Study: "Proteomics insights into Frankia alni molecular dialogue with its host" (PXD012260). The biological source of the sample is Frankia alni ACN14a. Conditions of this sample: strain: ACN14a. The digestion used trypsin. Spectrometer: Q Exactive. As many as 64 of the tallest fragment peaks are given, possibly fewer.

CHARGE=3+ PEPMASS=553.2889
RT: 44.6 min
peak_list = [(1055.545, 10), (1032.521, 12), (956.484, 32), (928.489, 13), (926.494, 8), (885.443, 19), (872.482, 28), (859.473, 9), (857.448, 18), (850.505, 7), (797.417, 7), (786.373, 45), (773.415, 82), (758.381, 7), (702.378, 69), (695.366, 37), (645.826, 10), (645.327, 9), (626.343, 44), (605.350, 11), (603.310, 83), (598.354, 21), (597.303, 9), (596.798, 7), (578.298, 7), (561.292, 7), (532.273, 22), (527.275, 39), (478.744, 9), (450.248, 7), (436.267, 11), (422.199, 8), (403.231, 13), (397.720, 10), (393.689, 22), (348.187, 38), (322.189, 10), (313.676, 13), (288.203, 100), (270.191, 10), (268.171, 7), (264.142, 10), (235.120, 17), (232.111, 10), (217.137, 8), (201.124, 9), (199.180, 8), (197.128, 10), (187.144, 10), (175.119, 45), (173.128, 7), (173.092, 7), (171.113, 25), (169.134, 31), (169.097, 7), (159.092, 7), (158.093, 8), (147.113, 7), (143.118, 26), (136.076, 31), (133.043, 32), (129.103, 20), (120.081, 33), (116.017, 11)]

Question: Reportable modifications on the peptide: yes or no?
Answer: Yes, record carbamidomethylation on C4 and carbamidomethylation on C6.

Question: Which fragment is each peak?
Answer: 175.119 y1 +R | 288.203 y2 +L | 403.231 y3 +D | 532.273 y4 +E | 603.310 y5 +A | 702.378 y6 +V | 773.415 y7 +A | 872.482 y8 +V | 1032.521 y9 +C(+57.02) | 270.191 b2 +RL | 527.275 b4 +PC(+57.02) | 264.142 b4++ | 626.343 b5 +V | 313.676 b5++ | 786.373 b6 +C(+57.02) | 393.689 b6++ | 885.443 b7 +V | 956.484 b8 +A | 478.744 b8++ | 1055.545 b9 +V | 158.093 y1-NH3 | 758.381 a6 | 857.448 a7 | 928.489 a8 | 143.118 internal-VA-CO | 171.113 internal-VA | 133.043 imm. C(cam)

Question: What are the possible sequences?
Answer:
* RLPC(+57.02)VC(+57.02)VAVAEDLR (99%)

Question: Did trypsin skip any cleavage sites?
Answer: 1, located after R1.

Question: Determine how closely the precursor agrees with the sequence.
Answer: Theory gives m/z 553.2886; the error is then +0.5 ppm.